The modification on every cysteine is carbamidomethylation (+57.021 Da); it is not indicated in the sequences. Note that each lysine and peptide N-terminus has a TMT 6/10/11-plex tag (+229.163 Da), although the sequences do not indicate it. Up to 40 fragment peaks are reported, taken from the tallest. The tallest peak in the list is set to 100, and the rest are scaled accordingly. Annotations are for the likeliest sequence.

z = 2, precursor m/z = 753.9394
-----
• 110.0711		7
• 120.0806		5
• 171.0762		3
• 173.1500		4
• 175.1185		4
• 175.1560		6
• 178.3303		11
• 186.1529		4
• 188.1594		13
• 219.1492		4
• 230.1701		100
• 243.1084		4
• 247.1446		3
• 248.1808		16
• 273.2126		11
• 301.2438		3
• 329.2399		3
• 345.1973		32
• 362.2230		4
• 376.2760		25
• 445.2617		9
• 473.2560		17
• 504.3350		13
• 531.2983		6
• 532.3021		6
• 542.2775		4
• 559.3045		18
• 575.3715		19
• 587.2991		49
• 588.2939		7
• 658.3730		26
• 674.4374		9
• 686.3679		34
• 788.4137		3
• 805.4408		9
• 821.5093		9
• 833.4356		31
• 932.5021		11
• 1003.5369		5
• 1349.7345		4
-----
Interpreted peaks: 376.2760 [y1], 504.3350 [y2], 575.3715 [y3], 674.4374 [y4], 821.5093 [y5], 345.1973 [b1], 473.2560 [b2], 587.2991 [b3], 686.3679 [b4], 833.4356 [b5], 932.5021 [b6], 1003.5369 [b7], 445.2617 [a2], 559.3045 [a3], 658.3730 [a4], 805.4408 [a5], 219.1492 [int. VF-CO], 243.1084 [int. QN], 247.1446 [int. VF], 120.0806 [imm. F], 230.1701 [whole tag]
Peptide call: DQNVFVAQK (prob. 0.99)
Chemical formula: C62[13C]8H113N15[15N]2O19
Calculated mass: 1505.8608 Da
Mass error: +2.3 ppm
Matched intensity: 79%
Cleavages seen: 8 of 8
Species: Homo sapiens
Residues whose order the peaks leave open: none

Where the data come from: The sample analysed here came from Homo sapiens. The study screens proteins in lower extremity arteries from patients with type 2 diabetes and from non-diabetic controls to find therapeutic targets for diabetic vascular complications. Three diabetic and three control artery samples, obtained at amputation, were labelled with a 6-plex TMT and measured together in repeated injections. Cleavage enzyme: trypsin. Recorded with HCD fragmentation (instrument: TripleTOF 5600).